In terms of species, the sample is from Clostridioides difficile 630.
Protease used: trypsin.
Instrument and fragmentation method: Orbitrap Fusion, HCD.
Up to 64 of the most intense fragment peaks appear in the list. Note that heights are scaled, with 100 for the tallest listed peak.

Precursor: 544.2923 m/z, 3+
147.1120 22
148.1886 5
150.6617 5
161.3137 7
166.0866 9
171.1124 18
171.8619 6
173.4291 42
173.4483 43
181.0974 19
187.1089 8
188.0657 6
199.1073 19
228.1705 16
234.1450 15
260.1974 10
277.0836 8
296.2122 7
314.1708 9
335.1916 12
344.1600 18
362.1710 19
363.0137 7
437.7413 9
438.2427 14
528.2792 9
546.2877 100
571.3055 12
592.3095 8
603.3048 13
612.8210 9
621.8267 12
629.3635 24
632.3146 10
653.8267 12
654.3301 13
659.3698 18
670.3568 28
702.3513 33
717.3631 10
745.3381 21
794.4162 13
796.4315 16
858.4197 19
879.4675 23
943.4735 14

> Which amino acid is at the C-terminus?
That is lysine (K).

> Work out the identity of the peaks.
147.1120 -> y_1; 234.1450 -> y_2; 335.1916 -> y_3; 546.2877 -> y_5; 659.3698 -> y_6; 796.4315 -> y_7; 943.4735 -> y_8; 603.3048 -> y_10²⁺; 653.8267 -> y_11²⁺; 702.3513 -> y_12²⁺; 228.1705 -> b_2; 528.2792 -> y_5-H2O; 879.4675 -> y_8-CH4SO; 571.3055 -> y_10-CH4SO²⁺; 621.8267 -> y_11-CH4SO²⁺; 670.3568 -> y_12-CH4SO²⁺; 344.1600 -> PTY-H2O internal; 362.1710 -> PTY internal; 745.3381 -> PTYVM(ox)H internal; 654.3301 -> y_11²⁺ isotope

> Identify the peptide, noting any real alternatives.
1. VKPTYVM(ox)HLPNTSK | 99%

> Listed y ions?
y1, y2, y3, y5, y6, y7, y8, y10, y11 and y12.